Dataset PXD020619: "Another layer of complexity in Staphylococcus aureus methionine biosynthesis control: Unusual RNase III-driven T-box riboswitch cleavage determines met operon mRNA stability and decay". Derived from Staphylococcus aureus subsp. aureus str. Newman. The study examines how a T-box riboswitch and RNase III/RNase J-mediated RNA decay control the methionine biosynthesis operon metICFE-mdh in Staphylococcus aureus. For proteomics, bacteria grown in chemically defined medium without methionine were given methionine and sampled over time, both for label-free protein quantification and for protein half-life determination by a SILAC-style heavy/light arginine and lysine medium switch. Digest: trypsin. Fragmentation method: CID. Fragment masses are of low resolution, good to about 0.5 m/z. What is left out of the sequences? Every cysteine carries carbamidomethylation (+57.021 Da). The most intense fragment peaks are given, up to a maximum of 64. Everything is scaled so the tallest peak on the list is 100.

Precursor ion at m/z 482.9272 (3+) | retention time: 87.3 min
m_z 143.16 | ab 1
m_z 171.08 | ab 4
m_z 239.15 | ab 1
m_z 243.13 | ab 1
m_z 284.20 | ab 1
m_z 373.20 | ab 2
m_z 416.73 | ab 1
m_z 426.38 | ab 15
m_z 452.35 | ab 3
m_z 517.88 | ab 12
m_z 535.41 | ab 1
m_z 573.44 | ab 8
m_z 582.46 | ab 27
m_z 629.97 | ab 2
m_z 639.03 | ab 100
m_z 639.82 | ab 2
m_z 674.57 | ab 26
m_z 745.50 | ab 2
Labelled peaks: 171.08 -> b2, 284.20 -> b3, 373.20 -> y6++, 426.38 -> y11+++, 452.35 -> y8++, 517.88 -> y9++, 573.44 -> y10-H2O++, 582.46 -> y10++, 629.97 -> y11-H2O++, 639.03 -> y11++, 674.57 -> y12++, 745.50 -> y6
Best hit: VAIEMASPLGWHK[Label:13C(6)15N(2)] (confident)
Modified residues: a heavy SILAC label on K13
Precursor mass error: +1.2 ppm
Matched intensity: 96%
Protein: Transketolase (tkt, P66962)
Observed mass: 1445.760 Da
Order not shown by the fragments: A6-S7, P8-K13